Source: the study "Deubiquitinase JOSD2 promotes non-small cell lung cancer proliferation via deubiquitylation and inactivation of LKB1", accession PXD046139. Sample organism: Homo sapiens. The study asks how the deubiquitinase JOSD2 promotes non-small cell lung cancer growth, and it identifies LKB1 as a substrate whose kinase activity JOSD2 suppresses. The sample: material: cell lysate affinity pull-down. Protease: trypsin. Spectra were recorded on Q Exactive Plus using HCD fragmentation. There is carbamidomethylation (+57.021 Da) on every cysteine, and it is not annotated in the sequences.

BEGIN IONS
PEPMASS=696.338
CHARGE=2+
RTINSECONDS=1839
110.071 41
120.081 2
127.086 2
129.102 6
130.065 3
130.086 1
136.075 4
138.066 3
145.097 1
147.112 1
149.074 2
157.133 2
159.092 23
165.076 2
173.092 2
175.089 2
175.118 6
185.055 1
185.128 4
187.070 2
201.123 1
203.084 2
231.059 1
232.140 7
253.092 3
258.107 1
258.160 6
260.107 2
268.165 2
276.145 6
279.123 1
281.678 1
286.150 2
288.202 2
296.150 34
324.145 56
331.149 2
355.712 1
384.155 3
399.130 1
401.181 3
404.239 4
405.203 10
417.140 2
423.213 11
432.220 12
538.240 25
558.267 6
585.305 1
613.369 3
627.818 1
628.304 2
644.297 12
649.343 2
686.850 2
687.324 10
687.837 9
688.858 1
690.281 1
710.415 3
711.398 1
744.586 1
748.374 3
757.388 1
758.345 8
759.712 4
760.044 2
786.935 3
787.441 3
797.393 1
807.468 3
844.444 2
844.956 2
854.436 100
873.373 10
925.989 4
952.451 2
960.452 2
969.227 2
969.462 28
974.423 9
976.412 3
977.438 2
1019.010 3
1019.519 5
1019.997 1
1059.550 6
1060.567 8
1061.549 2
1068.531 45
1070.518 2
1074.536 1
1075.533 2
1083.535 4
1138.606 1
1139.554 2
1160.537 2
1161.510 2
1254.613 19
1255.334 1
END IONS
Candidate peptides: {"HWVDPLPDAEGR": "firm"}
Chemical formula: C62H90N18O19
Share of listed intensity explained: 66%
Bonds covered: 9 of 11
Protein: ATP-dependent RNA helicase DHX8 (DHX8, Q14562)
Residues: 508-519
Protein's organism: Homo sapiens
Neutral mass: 1390.661 Da
Peak assignments: 110.071 (imm H); 159.092 (imm W); 175.118 (y1); 187.070 (internal-DA); 232.140 (y2); 258.107 (internal-AEG); 296.150 (a2); 324.145 (b2); 401.181 (internal-WVD); 405.203 (b3-H2O); 423.213 (b3); 432.220 (y4); 538.240 (b4); 644.297 (y6); 748.374 (b6); 757.388 (y7); 854.436 (y8); 960.452 (b8); 969.462 (y9); 1068.531 (y10); 1160.537 (b10); 1254.613 (y11)